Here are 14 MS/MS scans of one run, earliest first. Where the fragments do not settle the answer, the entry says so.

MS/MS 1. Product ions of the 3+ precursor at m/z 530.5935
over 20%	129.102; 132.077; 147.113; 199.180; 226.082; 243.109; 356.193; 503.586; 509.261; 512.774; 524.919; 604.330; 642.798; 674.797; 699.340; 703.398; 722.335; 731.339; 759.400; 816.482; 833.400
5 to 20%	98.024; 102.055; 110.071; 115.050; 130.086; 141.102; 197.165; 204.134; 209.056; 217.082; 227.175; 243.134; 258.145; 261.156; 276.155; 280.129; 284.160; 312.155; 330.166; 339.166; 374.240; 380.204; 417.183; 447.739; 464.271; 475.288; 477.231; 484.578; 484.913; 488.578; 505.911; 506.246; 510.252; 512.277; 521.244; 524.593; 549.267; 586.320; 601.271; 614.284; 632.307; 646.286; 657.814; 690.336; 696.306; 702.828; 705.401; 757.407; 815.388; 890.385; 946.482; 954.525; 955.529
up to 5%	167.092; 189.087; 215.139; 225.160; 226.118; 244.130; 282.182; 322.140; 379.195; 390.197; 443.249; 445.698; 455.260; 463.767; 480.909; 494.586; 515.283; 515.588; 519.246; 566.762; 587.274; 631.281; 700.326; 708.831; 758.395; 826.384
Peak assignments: 147.113 [y1]; 276.155 [y2]; 549.267 [y4]; 696.306 [y5]; 890.385 [y6]; 445.698 [y6++]; 566.762 [y8++]; 631.281 [y9++]; 674.797 [y10++]; 731.339 [y11++]; 447.739 [b7++]; 601.271 [b9++]; 657.814 [b10++]; 722.335 [b11++]; 129.102 [y1-H2O]; 130.086 [y1-NH3]; 258.145 [y2-H2O]; 632.307 [y5-CH4SO]; 826.384 [y6-CH4SO]; 642.798 [y10-CH4SO++]; 699.340 [y11-CH4SO++]; 225.160 [b2-NH3]; 509.261 [precursor-CH4SO+++]; 524.593 [precursor-H2O+++]; 524.919 [precursor-NH3+++]; 312.155 [int(LSE-H2O)]; 330.166 [int(LSE)]; 443.249 [int(LSEL)]; 102.055 [Imm-E]; 110.071 [Imm-H]
Proposed sequence: KLSELEH(+57.02)M(+15.99)C(+57.02)LEK (confidence 65%); or KLSELE(+57.02)HM(+15.99)C(+57.02)LEK (confidence 10%); or something else (confidence 25%)

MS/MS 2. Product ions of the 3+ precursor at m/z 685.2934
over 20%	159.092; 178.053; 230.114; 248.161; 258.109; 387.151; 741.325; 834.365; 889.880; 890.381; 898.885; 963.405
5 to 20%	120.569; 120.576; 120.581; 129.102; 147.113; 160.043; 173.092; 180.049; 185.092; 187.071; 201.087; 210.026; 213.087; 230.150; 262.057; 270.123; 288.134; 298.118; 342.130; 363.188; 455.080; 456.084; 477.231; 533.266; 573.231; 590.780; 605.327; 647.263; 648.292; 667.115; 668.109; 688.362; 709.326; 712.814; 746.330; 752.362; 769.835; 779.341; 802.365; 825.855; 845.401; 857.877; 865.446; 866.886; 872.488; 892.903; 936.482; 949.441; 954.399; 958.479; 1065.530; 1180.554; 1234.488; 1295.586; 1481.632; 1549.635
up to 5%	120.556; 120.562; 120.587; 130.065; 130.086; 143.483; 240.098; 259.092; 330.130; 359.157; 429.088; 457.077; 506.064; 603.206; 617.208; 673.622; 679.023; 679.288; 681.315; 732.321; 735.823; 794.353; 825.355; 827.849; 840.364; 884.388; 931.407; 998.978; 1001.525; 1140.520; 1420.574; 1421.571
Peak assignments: 147.113 [y1]; 248.161 [y2]; 363.188 [y3]; 477.231 [y4]; 605.327 [y5]; 752.362 [y6]; 865.446 [y7]; 936.482 [y8]; 1065.530 [y9]; 533.266 [y9++]; 1180.554 [y10]; 590.780 [y10++]; 1295.586 [y11]; 648.292 [y11++]; 712.814 [y12++]; 1481.632 [y13]; 741.325 [y13++]; 834.365 [y14++]; 898.885 [y15++]; 963.405 [y16++]; 258.109 [b2]; 387.151 [b3]; 573.231 [b4]; 129.102 [y1-H2O]; 130.086 [y1-NH3]; 230.150 [y2-H2O]; 173.092 [y3-H2O++]; 688.362 [y6-CH4SO]; 872.488 [y8-CH4SO]; 1001.525 [y9-CH4SO]; 709.326 [y13-CH4SO++]; 732.321 [y13-H2O++]; 802.365 [y14-CH4SO++]; 825.355 [y14-H2O++]; 825.855 [y14-NH3++]; 866.886 [y15-CH4SO++]; 889.880 [y15-H2O++]; 890.381 [y15-NH3++]; 931.407 [y16-CH4SO++]; 240.098 [b2-H2O]; 230.114 [a2]; 359.157 [a3]; 679.288 [precursor-H2O+++]; 187.071 [int(GE)]; 201.087 [int(EA)]; 259.092 [int(EE)]; 159.092 [Imm-W]
Proposed sequence: (+57.02)-AEEWGEDDEAIM(+15.99)KNDTK (confidence 75%); or AE(+57.02)EWGEDDEAIM(+15.99)KNDTK (confidence 10%); or something else (confidence 15%)
Taxon: Caenorhabditis elegans

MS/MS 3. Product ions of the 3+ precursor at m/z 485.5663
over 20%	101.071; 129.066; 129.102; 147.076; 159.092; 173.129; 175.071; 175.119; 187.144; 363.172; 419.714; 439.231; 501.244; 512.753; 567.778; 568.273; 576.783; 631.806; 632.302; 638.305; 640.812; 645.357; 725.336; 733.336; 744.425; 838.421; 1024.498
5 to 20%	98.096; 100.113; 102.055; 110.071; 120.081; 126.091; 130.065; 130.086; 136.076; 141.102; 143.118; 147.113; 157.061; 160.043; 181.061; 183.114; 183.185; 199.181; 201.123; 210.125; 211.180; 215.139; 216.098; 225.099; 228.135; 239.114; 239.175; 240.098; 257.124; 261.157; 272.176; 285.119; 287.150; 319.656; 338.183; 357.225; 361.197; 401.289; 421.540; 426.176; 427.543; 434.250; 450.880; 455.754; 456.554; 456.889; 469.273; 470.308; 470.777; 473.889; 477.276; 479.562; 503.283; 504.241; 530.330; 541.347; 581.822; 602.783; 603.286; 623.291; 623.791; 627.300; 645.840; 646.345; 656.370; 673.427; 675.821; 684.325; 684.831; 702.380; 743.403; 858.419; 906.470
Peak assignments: none
Proposed sequence: unknown

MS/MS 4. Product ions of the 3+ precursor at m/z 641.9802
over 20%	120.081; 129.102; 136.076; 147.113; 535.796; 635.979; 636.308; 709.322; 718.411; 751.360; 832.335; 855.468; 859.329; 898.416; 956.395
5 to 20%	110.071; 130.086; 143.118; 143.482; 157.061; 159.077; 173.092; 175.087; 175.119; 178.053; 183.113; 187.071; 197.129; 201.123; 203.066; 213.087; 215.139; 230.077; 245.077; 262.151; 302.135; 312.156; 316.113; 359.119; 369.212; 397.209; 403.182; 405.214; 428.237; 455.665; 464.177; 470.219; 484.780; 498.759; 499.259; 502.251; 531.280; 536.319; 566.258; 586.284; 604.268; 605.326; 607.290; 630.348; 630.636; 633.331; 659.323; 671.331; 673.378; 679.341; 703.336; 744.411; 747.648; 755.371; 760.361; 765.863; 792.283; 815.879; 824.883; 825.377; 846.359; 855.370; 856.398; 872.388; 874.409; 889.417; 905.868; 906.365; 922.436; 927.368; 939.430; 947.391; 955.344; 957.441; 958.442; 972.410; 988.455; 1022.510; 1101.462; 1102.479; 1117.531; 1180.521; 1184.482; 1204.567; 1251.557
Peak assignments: 147.113 [y1]; 536.319 [y4]; 673.378 [y5]; 744.411 [y6]; 1117.531 [y9]; 1204.567 [y10]; 659.323 [y11++]; 760.361 [y12++]; 824.883 [y13++]; 898.416 [y14++]; 405.214 [b3]; 607.290 [b4]; 922.436 [b7]; 1180.521 [b9]; 1251.557 [b10]; 825.377 [b13++]; 889.417 [b14++]; 129.102 [y1-H2O]; 130.086 [y1-NH3]; 751.360 [y12-H2O++]; 815.879 [y13-H2O++]; 703.336 [b5-NH3]; 635.979 [precursor-H2O+++]; 636.308 [precursor-NH3+++]; 470.219 [int(AHFN)]; 110.071 [Imm-H]; 120.081 [Imm-F]
Proposed sequence: KFEW(+15.99)LSDEEAHFNKK (confidence 90%)
Cleavages seen: 12 of 14
Taxon: Caenorhabditis elegans

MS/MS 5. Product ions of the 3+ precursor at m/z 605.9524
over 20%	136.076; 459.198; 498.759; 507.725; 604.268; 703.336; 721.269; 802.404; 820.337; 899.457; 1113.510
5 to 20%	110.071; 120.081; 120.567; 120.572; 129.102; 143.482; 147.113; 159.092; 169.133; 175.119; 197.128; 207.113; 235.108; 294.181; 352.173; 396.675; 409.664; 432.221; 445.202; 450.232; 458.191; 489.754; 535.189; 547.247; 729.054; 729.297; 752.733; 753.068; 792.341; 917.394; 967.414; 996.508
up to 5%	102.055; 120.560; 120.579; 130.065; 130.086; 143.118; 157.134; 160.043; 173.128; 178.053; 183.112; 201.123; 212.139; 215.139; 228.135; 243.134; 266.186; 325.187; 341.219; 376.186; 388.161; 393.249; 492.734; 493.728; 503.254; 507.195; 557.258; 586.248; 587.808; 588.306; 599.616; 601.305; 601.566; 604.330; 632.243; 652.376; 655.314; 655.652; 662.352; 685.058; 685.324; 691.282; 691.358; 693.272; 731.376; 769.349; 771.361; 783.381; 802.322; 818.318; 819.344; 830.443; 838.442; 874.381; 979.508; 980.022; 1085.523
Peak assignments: 175.119 [y1]; 432.221 [y3]; 547.247 [y4]; 604.268 [y5]; 703.336 [y6]; 352.173 [y6++]; 802.404 [y7]; 899.457 [y8]; 450.232 [y8++]; 996.508 [y9]; 498.759 [y9++]; 535.189 [b5]; 721.269 [b6]; 820.337 [b7]; 917.394 [b8]; 459.198 [b8++]; 507.725 [b9++]; 1113.510 [b10]; 557.258 [b10++]; 685.324 [y6-H2O]; 489.754 [y9-H2O++]; 802.322 [b7-H2O]; 507.195 [a5]; 693.272 [a6]; 792.341 [a7]; 1085.523 [a10]; 169.133 [int(VP-CO)]; 197.128 [int(VP)]; 294.181 [int(VPP)]; 393.249 [int(VPPV)]; 102.055 [Imm-E]; 110.071 [Imm-H]; 159.092 [Imm-W]
Proposed sequence: N(-17.03)DNAHWVPPVVGDQER (confidence 35%); or NDN(-17.03)AHWVPPVVGDQER (confidence 35%); or something else (confidence 30%)

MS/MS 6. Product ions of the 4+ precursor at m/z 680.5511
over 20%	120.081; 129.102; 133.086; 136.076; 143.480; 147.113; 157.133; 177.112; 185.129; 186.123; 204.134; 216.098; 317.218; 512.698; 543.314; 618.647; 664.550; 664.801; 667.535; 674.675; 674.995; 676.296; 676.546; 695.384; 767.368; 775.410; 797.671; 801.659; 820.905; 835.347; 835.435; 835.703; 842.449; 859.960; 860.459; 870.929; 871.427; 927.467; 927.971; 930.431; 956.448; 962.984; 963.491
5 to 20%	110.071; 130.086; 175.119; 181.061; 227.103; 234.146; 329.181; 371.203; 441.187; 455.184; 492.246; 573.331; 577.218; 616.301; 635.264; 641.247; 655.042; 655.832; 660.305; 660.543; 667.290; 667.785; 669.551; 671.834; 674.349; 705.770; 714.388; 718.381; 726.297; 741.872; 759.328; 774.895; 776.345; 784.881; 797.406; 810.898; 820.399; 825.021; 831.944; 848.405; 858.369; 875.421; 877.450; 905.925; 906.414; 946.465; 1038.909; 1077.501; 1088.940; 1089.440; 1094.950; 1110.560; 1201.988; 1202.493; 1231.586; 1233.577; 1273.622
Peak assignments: 147.113 [y1]; 204.134 [y2]; 317.218 [y3]; 543.314 [y5]; 848.405 [y14++]; 905.925 [y15++]; 797.671 [y20+++]; 216.098 [b2]; 329.181 [b3]; 1088.940 [b18++]; 1201.988 [b20++]; 129.102 [y1-H2O]; 130.086 [y1-NH3]; 186.123 [y2-H2O]; 664.550 [precursor-CH4SO++++]; 676.296 [precursor-NH3++++]; 136.076 [Imm-Y]; 664.801 [precursor-CH4SO++++ M+1]; 676.546 [precursor-NH3++++ M+1]; 1089.440 [b18++ M+1]; 1202.493 [b20++ M+1]
Proposed sequence: SQLDENAIDEQESYRNM(+15.99)VPEIGK with a calcium ion in place of two protons (+37.947 Da) (unlocalised) (confidence 40%); or something else (confidence 60%)

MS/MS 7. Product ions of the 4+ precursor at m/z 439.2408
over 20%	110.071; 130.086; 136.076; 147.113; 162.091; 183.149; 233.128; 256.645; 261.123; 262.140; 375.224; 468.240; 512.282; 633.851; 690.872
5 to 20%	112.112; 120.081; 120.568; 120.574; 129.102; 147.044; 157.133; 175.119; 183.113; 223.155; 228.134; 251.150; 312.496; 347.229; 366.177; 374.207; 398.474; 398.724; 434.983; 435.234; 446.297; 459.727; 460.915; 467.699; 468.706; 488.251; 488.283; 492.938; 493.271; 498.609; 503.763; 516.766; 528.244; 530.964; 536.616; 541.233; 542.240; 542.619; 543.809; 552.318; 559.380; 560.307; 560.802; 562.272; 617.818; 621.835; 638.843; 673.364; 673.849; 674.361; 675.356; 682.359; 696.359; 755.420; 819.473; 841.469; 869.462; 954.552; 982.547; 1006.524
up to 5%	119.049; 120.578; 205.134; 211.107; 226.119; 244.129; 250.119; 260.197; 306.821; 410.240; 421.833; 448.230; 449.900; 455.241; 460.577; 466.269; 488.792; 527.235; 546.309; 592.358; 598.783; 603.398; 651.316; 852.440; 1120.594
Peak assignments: 147.113 [y1]; 262.140 [y2]; 375.224 [y3]; 512.282 [y4]; 256.645 [y4++]; 819.473 [y7]; 410.240 [y7++]; 552.318 [y9++]; 633.851 [y10++]; 690.872 [y11++]; 460.915 [y11+++]; 498.609 [y12+++]; 261.123 [b2]; 374.207 [b3]; 488.251 [b4]; 651.316 [b5]; 468.240 [b7++]; 516.766 [b8++]; 621.835 [b10++]; 460.577 [b11+++]; 536.616 [b13+++]; 129.102 [y1-H2O]; 130.086 [y1-NH3]; 244.129 [y2-H2O]; 543.809 [y9-NH3++]; 682.359 [y11-NH3++]; 459.727 [b7-NH3++]; 162.091 [a1]; 233.128 [a2]; 434.983 [precursor-NH3++++]; 223.155 [int(LH-CO)]; 228.134 [int(LN)]; 251.150 [int(LH)]; 366.177 [int(HID)]; 448.230 [int(YQR)]; 562.272 [int(NYQR)]; 673.364 [int(PPLHID)]; 110.071 [Imm-H]; 136.076 [Imm-Y]; 435.234 [precursor-NH3++++ M+1]
Proposed sequence: (+26.02)-YALNYQRPPLHIDK (confidence 75%); or something else (confidence 25%)

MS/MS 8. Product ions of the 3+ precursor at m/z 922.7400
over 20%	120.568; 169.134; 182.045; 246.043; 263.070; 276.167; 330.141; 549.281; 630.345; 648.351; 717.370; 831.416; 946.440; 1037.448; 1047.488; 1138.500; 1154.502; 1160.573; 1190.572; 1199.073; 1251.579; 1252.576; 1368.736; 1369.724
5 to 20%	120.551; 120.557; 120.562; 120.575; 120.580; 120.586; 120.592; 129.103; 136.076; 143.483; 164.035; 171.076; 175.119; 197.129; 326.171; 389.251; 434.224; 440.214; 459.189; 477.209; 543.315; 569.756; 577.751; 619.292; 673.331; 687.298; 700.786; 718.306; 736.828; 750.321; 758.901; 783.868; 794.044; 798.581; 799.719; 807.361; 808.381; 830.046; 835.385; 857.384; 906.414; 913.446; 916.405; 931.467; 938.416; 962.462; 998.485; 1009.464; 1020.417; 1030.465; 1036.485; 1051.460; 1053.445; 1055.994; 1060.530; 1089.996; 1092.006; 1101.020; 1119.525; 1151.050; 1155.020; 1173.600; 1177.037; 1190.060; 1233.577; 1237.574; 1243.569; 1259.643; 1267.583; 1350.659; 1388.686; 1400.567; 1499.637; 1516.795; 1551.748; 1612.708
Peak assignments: none
Proposed sequence: no peptide assigned

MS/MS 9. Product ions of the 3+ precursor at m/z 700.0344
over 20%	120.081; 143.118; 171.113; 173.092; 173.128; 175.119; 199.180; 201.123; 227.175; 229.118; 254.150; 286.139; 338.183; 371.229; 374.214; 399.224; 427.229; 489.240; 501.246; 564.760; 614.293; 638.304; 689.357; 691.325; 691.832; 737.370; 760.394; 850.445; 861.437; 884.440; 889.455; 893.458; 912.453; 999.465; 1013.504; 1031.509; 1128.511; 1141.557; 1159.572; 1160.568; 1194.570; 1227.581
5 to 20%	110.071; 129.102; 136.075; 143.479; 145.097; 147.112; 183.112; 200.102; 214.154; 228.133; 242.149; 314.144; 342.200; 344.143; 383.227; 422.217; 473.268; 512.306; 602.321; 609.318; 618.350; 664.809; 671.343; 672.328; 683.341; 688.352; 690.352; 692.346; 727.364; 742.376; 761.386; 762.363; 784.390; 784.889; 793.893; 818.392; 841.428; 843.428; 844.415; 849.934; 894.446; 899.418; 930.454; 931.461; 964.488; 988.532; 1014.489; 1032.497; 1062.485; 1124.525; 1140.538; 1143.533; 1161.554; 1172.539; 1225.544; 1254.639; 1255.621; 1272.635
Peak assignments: 175.119 [y1]; 374.214 [y3]; 489.240 [y4]; 602.321 [y5]; 689.357 [y6]; 760.394 [y7]; 861.437 [y8]; 793.893 [y15++]; 964.488 [y18++]; 171.113 [b2]; 286.139 [b3]; 399.224 [b4]; 512.306 [b5]; 609.318 [b6]; 671.343 [y6-H2O]; 672.328 [y6-NH3]; 742.376 [y7-H2O]; 843.428 [y8-H2O]; 844.415 [y8-NH3]; 422.217 [y8-H2O++]; 930.454 [y9-H2O]; 1031.509 [y10-H2O]; 1032.497 [y10-NH3]; 1159.572 [y11-H2O]; 784.889 [y15-H2O++]; 841.428 [y16-H2O++]; 143.118 [a2]; 371.229 [a4]; 342.200 [int(IDI)]; 931.461 [y9-H2O M+1]; 1160.568 [y11-H2O M+1]
Proposed sequence: GIDIIN(-17.03)AQLQTSTASIDAQR (confidence 15%); or GIDIINAQLQ(-17.03)TSTASIDAQR (confidence 5%); or GIDIINAQ(-17.03)LQTSTASIDAQR (confidence 5%); or something else (confidence 75%)

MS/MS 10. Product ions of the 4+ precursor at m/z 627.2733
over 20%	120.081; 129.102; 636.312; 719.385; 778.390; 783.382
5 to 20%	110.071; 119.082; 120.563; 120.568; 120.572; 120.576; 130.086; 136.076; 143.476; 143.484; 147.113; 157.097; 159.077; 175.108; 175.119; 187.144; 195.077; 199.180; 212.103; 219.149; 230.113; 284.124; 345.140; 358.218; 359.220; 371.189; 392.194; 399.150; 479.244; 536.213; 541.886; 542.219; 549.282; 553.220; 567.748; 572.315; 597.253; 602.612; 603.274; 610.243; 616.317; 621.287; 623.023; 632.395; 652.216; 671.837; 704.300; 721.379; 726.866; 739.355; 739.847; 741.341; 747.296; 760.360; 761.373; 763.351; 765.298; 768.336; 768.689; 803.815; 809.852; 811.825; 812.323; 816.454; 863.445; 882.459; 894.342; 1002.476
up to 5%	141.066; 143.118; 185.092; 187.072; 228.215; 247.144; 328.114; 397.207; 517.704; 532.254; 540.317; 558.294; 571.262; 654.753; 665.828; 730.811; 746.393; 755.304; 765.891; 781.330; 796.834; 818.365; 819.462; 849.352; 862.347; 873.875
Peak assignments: 175.119 [y1]; 549.282 [y4]; 636.312 [y5]; 783.382 [y6]; 392.194 [y6++]; 230.113 [b2]; 345.140 [b3]; 652.216 [b6]; 765.298 [b7]; 894.342 [b8]; 532.254 [y4-NH3]; 572.315 [y5-CH4SO]; 719.385 [y6-CH4SO]; 212.103 [b2-H2O]; 328.114 [b3-NH3]; 120.081 [Imm-F]
Proposed sequence: TQDPDAIEGTASDANNVFSNLM(+15.99)R, carrying an aluminium ion in place of three protons (+23.958 Da) at an undetermined site (confidence 40%); or something else (confidence 60%)

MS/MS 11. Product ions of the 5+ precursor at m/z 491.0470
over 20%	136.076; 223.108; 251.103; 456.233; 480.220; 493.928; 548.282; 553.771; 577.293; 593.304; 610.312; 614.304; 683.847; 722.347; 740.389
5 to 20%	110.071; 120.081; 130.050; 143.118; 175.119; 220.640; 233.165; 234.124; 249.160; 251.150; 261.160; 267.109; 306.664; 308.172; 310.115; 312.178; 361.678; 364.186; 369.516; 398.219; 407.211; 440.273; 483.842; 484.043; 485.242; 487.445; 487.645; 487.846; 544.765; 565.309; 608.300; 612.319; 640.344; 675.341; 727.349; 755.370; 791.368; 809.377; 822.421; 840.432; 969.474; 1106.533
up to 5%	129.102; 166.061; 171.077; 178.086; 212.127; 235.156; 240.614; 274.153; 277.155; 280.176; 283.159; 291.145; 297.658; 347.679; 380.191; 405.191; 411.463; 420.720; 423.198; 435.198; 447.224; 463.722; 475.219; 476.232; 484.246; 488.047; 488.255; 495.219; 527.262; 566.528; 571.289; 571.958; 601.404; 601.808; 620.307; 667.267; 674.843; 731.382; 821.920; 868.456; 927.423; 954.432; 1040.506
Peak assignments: 175.119 [y1]; 312.178 [y2]; 440.273 [y3]; 220.640 [y3++]; 612.319 [y5]; 306.664 [y5++]; 727.349 [y6]; 840.432 [y7]; 420.720 [y7++]; 969.474 [y8]; 485.242 [y8++]; 1106.533 [y9]; 553.771 [y9++]; 369.516 [y9+++]; 610.312 [y10++]; 407.211 [y10+++]; 683.847 [y11++]; 456.233 [y11+++]; 740.389 [y12++]; 493.928 [y12+++]; 821.920 [y13++]; 548.282 [y13+++]; 577.293 [y14+++]; 620.307 [y15+++]; 251.150 [b2]; 308.172 [b3]; 480.220 [b4]; 240.614 [b4++]; 593.304 [b5]; 722.347 [b6]; 361.678 [b6++]; 809.377 [b7]; 405.191 [b7++]; 212.127 [y3-NH3++]; 297.658 [y5-H2O++]; 822.421 [y7-H2O]; 476.232 [y8-H2O++]; 544.765 [y9-H2O++]; 674.843 [y11-H2O++]; 731.382 [y12-H2O++]; 791.368 [b7-H2O]; 954.432 [b8-H2O]; 280.176 [a3]; 565.309 [a5]; 487.445 [precursor-H2O^5]; 487.645 [precursor-NH3^5]; 223.108 [int(SY-CO)]; 233.165 [int(IF-CO)]; 249.160 [int(YI-CO)]; 251.103 [int(SY)]; 261.160 [int(IF)]; 267.109 [int(HE)]; 277.155 [int(YI)]; 364.186 [int(SYI)]; 380.191 [int(LHE)]; 398.219 [int(FLH)]; 495.219 [int(HELD)]; 527.262 [int(FLHE)]; 110.071 [Imm-H]; 120.081 [Imm-F]; 136.076 [Imm-Y]; 487.846 [precursor-NH3^5 M+1]; 488.047 [precursor-NH3^5 M+2]; 675.341 [y11-H2O++ M+1]
Proposed sequence: IHGD(+57.02)LESYIFLHELDGDKHR (confidence 45%); or IH(+57.02)GDLESYIFLHELDGDKHR (confidence 15%); or (+57.02)-IHGDLESYIFLHELDGDKHR (confidence 10%); or something else (confidence 30%)

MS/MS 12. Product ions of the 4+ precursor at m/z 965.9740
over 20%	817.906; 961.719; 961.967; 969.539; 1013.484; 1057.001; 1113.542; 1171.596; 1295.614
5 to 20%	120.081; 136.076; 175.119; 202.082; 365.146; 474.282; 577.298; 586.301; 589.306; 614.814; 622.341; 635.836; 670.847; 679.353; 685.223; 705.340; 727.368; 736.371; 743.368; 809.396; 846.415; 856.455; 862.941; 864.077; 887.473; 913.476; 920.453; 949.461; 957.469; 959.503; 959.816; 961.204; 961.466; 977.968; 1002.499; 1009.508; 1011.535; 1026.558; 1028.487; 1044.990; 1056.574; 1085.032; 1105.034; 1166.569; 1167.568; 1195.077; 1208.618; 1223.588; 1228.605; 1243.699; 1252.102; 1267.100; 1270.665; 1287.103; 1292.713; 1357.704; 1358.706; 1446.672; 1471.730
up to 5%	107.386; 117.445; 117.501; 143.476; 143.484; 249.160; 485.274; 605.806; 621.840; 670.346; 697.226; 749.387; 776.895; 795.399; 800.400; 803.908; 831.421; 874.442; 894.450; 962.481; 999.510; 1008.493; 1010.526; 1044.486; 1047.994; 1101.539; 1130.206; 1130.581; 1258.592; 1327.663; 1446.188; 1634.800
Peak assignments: none
Proposed sequence: no reliable match

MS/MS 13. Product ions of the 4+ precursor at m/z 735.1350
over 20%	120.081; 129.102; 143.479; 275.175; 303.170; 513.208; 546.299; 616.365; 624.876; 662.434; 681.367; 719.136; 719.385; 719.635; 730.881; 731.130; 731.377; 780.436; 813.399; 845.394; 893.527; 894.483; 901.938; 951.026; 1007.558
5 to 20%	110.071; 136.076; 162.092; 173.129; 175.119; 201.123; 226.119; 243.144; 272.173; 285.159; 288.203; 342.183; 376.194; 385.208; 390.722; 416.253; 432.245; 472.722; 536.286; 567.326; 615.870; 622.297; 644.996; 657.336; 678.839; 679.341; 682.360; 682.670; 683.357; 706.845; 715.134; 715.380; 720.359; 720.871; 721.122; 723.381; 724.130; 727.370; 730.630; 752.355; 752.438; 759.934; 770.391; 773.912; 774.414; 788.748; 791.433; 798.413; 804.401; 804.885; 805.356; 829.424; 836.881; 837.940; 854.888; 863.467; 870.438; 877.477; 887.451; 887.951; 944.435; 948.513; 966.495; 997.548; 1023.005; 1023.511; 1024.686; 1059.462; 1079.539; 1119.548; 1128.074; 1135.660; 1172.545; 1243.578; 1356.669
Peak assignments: none
Proposed sequence: not identified

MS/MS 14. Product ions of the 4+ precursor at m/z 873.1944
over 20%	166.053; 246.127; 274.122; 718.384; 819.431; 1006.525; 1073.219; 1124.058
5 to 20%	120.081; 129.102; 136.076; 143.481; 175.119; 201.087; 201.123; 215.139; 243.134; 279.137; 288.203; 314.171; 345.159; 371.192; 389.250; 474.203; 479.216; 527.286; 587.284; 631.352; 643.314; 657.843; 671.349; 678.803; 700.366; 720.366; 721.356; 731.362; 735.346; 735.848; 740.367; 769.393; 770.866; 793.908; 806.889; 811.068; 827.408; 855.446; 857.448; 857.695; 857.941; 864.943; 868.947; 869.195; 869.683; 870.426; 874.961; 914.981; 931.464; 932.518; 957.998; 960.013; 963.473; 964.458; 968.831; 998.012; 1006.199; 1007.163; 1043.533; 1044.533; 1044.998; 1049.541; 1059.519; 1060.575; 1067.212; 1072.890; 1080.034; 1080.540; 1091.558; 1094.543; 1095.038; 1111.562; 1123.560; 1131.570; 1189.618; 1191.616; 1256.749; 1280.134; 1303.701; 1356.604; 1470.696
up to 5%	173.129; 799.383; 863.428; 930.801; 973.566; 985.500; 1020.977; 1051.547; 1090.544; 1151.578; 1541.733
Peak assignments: none
Proposed sequence: unknown

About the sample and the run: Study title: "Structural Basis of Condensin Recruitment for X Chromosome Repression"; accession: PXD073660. The biological material was derived from Caenorhabditis elegans. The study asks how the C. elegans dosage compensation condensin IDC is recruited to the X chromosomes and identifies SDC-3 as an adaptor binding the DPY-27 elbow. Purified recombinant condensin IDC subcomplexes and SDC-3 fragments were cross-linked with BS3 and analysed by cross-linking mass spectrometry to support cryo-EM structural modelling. Experimental condition: treatment: BS3 cross-linking; dose: 0.5 mM BS3; extract: in-gel trypsin digest of cross-linked bands. Enzymatic digestion was performed using trypsin. These spectra were measured on Orbitrap Ascend.